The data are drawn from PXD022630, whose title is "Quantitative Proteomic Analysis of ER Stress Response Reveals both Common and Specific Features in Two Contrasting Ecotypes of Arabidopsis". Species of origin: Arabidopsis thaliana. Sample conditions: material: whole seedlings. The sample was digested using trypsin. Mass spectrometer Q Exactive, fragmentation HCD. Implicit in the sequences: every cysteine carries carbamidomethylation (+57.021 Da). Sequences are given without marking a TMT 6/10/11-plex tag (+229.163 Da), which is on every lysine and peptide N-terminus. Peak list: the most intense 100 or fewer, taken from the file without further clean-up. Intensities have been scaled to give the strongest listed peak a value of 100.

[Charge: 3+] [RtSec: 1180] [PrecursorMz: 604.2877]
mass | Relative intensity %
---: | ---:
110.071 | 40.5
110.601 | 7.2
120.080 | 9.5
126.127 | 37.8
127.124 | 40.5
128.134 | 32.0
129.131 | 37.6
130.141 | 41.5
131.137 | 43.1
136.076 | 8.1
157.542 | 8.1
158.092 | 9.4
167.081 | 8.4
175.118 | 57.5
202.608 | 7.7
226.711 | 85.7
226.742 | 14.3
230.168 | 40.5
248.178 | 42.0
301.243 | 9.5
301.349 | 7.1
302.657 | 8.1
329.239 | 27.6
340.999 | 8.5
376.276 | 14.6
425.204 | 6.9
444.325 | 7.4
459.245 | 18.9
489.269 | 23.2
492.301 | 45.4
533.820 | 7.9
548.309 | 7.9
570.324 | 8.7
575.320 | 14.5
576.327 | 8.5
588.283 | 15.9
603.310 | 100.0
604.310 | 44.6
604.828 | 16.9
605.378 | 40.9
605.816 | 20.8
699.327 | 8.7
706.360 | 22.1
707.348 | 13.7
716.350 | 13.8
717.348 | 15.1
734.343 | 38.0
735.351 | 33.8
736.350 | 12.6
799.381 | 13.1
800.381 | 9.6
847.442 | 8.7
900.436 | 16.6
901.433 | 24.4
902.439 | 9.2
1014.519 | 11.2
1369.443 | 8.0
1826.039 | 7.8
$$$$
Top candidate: VCNMLTM[Oxidation]QEFHR (prob. 99%)
PTMs: oxidation on M7 | Theoretical neutral mass: 1809.8527 Da | Matched intensity: 53% | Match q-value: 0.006 | Measured neutral mass: 1809.841 Da | Residues whose order the peaks leave open: N3-M4, T6-M7, F10-H11
Matched peaks:
  175.118 y1 +R
  459.245 y3 +FH
  588.283 y4 +E
  716.350 y5 +Q
  329.239 b1 +V
  489.269 b2 +C
  734.343 b4 +NM
  847.442 b5 +L
  158.092 y1-NH3
  699.327 y5-NH3
  799.381 y6-CH4SO
  900.436 y7-CH4SO
  301.243 a1
  575.320 a3
  706.360 a4
  110.071 imm H
  120.080 imm F
  230.168 whole tag
  126.127 reporter ion
  127.124 reporter ion
  128.134 reporter ion
  129.131 reporter ion
  130.141 reporter ion
  131.137 reporter ion
  576.327 a3 iso1
  735.351 b4 iso1
  736.350 b4 iso2
  800.381 y6-CH4SO iso1